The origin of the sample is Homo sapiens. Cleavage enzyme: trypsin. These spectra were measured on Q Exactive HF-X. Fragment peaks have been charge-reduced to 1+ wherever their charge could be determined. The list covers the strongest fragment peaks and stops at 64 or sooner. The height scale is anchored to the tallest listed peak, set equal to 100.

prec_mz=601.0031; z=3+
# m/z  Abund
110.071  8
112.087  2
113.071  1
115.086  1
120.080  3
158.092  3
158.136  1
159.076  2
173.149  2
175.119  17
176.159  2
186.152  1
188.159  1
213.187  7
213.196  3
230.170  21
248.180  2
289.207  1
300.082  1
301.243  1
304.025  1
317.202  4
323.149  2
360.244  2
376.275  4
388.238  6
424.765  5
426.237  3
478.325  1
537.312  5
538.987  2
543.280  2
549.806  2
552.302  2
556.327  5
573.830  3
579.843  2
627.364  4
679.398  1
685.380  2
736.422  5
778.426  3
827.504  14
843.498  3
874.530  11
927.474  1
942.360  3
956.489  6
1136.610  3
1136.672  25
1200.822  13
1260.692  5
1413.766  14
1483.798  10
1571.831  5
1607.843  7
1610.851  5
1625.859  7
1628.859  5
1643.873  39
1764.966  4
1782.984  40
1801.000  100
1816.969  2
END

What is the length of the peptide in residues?
The peptide has 15 residues.

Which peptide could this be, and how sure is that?
[TMT6plex]-SAPAAAGGDK[TMT6plex]EAAAR [99%]

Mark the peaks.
{"112.087": "immonium R-NH3", "158.092": "y1-NH3", "175.119": "y1", "230.170": "intact tag", "289.207": "a1", "317.202": "b1", "360.244": "a2", "388.238": "b2", "552.302": "y9 2+", "556.327": "b4", "627.364": "b5", "778.426": "b13 2+", "874.530": "y6", "927.474": "b9", "1413.766": "b11", "1801.000": "parent"}

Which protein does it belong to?
Neurabin-2 (PPP1R9B, Q96SB3), residues 154 to 168.

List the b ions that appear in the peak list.
b1, b2, b4, b5, b9, b11 and b13.